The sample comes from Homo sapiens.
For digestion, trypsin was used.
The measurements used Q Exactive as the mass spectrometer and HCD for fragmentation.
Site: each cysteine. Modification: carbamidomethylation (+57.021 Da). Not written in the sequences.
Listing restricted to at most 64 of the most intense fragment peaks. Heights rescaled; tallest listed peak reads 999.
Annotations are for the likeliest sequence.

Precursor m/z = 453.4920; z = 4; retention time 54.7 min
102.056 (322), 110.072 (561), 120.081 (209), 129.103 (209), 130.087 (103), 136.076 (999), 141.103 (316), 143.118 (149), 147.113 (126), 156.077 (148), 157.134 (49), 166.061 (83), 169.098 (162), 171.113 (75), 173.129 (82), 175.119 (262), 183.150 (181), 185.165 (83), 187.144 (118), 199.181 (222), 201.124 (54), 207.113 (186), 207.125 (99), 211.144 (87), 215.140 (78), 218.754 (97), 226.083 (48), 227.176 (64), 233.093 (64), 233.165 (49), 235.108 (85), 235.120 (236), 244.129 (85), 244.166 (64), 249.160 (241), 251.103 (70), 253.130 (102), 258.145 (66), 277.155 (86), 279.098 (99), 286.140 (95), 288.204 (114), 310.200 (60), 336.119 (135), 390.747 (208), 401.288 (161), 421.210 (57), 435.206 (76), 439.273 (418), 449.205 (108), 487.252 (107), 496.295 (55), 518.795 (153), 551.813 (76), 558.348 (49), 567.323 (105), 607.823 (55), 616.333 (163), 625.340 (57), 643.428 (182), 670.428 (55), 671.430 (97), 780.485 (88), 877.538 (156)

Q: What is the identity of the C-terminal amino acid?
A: The residue is arginine (R).

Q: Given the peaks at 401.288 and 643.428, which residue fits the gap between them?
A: Delta = 242.140; match: lysine (K) with a diglycine remnant of ubiquitin (residue mass 242.138).

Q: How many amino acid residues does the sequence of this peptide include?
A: A total of 14 residues.

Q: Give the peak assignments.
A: 102.056 (Imm-E), 110.072 (Imm-H), 136.076 (Imm-Y), 143.118 (int GL-CO), 171.113 (int GL), 175.119 (y1), 199.181 (int LL-CO), 207.125 (int PH-CO), 227.176 (int LL), 235.120 (int PH), 249.160 (a2), 251.103 (int YD-CO), 277.155 (b2), 279.098 (int YD), 286.140 (int DGL), 288.204 (y2), 336.119 (int YDG), 390.747 (y5^2), 401.288 (y3), 421.210 (a4), 439.273 (y6^2), 449.205 (b4), 496.295 (y7^2), 551.813 (y8-H2O^2), 616.333 (y9-H2O^2), 625.340 (y9^2), 643.428 (y4), 780.485 (y5), 877.538 (y6)

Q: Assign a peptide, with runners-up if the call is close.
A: IYDGLEENPHK[+114.0429]LLR (confident)

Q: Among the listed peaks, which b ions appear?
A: b2 and b4.

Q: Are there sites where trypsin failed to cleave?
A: There are none.

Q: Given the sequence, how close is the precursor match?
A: The computed m/z is 453.4916; the error is therefore +0.9 ppm.

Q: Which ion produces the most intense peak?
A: m/z 136.076 corresponds to Imm-Y, i.e. the immonium ion of tyrosine.